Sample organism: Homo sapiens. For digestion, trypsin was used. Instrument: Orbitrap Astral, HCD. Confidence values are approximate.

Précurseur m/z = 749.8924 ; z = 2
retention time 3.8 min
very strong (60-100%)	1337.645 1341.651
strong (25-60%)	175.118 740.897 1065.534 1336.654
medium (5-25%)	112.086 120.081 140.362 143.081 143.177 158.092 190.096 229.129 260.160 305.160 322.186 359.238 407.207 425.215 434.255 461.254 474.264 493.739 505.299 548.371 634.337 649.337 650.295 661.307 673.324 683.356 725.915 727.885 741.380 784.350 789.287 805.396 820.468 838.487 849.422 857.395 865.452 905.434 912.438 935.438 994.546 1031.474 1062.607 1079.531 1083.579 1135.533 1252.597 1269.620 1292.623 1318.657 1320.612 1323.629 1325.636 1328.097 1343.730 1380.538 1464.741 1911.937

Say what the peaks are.
R-NH3 immonium 112.086
F immonium 120.081
y1-NH3 158.092
y1 175.118
y2-NH3 305.160
y2 322.186
b1 434.255
b2 505.299
b3 634.337
p-H2O 2+ 740.897
p-NH3 2+ 741.380
b5 849.422
y7 865.452
y9 1065.534

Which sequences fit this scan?
[TMTpro]-EAENTLQSFR
Certainty: secure